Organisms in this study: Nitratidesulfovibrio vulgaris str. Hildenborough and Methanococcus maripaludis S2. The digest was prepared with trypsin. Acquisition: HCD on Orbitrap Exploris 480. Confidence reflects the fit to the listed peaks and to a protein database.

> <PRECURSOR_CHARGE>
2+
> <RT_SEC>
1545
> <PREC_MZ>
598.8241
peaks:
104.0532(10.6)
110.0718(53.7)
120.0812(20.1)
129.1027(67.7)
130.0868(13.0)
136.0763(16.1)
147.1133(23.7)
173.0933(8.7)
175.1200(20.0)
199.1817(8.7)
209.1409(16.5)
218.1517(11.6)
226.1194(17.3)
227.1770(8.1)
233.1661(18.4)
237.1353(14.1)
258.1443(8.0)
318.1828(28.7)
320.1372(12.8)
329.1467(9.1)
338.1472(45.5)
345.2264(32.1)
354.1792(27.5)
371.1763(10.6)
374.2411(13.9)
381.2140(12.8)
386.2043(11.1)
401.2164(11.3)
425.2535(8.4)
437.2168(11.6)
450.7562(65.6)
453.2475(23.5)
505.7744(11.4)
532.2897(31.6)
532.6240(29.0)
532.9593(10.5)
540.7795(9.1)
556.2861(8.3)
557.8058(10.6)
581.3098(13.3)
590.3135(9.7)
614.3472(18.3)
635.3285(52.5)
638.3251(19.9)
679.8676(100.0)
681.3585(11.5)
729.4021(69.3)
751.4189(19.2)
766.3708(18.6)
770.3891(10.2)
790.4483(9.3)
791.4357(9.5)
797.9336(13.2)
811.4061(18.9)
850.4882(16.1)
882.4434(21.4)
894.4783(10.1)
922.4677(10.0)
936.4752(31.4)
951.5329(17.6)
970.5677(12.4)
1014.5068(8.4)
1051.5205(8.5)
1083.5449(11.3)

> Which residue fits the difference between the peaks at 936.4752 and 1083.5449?
The residue mass of phenylalanine (F) is 147.0684, which matches the gap of 147.0697.

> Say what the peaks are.
104.0532 [immonium M] | 110.0718 [immonium H] | 120.0812 [immonium F] | 175.1200 [y(1)] | 233.1661 [a(2)] | 318.1828 [b(3)] | 401.2164 [y(3)] | 635.3285 [y(5)] | 766.3708 [y(6)] | 936.4752 [y(8)] | 1083.5449 [y(9)]

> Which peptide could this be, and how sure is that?
1) IFGLMPHPER (fairly confident, 90%)